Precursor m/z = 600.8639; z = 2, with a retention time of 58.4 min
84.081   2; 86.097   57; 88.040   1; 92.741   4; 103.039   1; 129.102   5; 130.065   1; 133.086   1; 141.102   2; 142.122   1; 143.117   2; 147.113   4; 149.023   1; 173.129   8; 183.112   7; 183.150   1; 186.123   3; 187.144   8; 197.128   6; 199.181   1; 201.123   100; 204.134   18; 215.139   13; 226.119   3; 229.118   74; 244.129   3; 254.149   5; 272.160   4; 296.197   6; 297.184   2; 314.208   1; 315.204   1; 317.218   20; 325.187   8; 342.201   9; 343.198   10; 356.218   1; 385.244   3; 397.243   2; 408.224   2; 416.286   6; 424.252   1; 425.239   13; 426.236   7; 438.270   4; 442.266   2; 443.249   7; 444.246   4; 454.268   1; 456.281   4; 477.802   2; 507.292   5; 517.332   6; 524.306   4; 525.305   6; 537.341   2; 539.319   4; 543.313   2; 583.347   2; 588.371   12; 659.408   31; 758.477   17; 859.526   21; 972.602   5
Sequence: DLLTVAATVLGK
Conf.: near certain
Lower-ranked matches: none
Monoisotopic mass: 1199.7125 Da
Mass error: +0.6 ppm
Intensity explained: 83%
Stretches of unproven order: D1-L2
Identified fragments: 84.081 [immonium K-NH3]; 86.097 [immonium L/I]; 88.040 [a1+]; 129.102 [y1-H2O+]; 147.113 [y1+]; 186.123 [y2-H2O+]; 187.144 [LT-CO internal]; 197.128 [LT-H2O internal]; 201.123 [a2+]; 204.134 [y2+]; 215.139 [LT internal]; 226.119 [AAT-H2O internal]; 229.118 [b2+]; 244.129 [AAT internal]; 254.149 [TVA-H2O internal]; 272.160 [TVA internal]; 314.208 [a3+]; 317.218 [y3+]; 342.201 [b3+]; 343.198 [TVAA internal]; 385.244 [LTVA internal]; 416.286 [y4+]; 425.239 [b4-H2O+]; 443.249 [b4+]; 477.802 [y10-H2O++]; 517.332 [y5+]; 524.306 [b5-H2O+]; 588.371 [y6+]; 659.408 [y7+]; 758.477 [y8+]; 859.526 [y9+]; 972.602 [y10+]

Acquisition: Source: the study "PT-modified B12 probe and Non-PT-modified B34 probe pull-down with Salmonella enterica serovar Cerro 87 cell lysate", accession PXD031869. Sample from Salmonella enterica subsp. enterica serovar Cerro. Streptavidin bead pull-down with biotinylated DNA probes, SDS-PAGE, in-gel trypsin digestion, Strata X desalting, nano-LC C18 (44 min gradient), Q Exactive HCD MS/MS, Mascot search. Sample conditions: strain: Cerro 87; material: cell lysate pull-down; medium: LB; treatment: PT-modified DNA probe B12 pull-down. Digestion enzyme: trypsin. Source instrument: Q Exactive.